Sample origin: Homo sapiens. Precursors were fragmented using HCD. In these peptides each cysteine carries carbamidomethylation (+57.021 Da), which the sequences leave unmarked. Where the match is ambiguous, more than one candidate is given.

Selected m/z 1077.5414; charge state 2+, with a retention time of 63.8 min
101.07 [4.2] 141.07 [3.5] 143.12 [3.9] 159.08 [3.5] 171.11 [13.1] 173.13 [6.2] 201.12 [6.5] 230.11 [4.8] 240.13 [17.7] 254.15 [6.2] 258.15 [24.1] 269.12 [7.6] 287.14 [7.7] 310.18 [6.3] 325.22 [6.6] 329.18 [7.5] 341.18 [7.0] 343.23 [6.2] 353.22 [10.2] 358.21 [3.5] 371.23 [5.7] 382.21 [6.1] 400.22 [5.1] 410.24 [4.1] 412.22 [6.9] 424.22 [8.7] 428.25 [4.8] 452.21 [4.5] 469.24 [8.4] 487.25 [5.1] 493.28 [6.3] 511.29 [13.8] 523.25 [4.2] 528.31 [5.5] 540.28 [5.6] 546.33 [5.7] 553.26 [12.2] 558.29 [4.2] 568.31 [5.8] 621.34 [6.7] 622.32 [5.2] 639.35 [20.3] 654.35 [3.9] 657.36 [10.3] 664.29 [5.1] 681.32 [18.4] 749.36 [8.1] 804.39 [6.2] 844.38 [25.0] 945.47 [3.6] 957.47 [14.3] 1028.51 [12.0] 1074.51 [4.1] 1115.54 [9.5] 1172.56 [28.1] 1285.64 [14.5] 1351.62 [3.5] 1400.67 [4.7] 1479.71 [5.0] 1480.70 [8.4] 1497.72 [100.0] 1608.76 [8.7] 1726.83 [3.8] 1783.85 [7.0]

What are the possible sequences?
VASLGTQPDLGSALYQENYK (confidence 0.99)

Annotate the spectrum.
310.18 -> y2 +YK | 424.22 -> y3 +N | 553.26 -> y4 +E | 681.32 -> y5 +Q | 844.38 -> y6 +Y | 957.47 -> y7 +L | 1028.51 -> y8 +A | 1115.54 -> y9 +S | 1172.56 -> y10 +G | 1285.64 -> y11 +L | 1400.67 -> y12 +D | 1497.72 -> y13 +P | 749.36 -> y13 2+ | 1726.83 -> y15 +TQ | 1783.85 -> y16 +G | 171.11 -> b2 +VA | 258.15 -> b3 +S | 371.23 -> b4 +L | 428.25 -> b5 +G | 657.36 -> b7 +TQ | 664.29 -> y5-NH3 | 1479.71 -> y13-H2O | 1480.70 -> y13-NH3 | 1608.76 -> y14-NH3 | 804.39 -> y14-H2O 2+ | 240.13 -> b3-H2O | 353.22 -> b4-H2O | 410.24 -> b5-H2O | 511.29 -> b6-H2O | 639.35 -> b7-H2O | 143.12 -> a2 | 343.23 -> a4 | 141.07 -> internal AS-H2O | 159.08 -> internal AS | 173.13 -> internal SL-CO | 201.12 -> internal SL | 230.11 -> internal TQ | 269.12 -> internal GTQ-H2O | 287.14 -> internal GTQ | 329.18 -> internal ASLG | 400.22 -> internal LGTQ | 101.07 -> immonium Q

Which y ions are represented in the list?
y2, y3, y4, y5, y6, y7, y8, y9, y10, y11, y12, y13, y15 and y16.

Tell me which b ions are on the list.
b2, b3, b4, b5 and b7.

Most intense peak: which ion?
m/z 1497.72 corresponds to y13, i.e. the last 13 residues (PDLGSALYQENYK), charge 1+.

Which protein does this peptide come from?
Methylcrotonoyl-CoA carboxylase beta chain, mitochondrial (MCCC2, Q9HCC0), residues 28 to 47.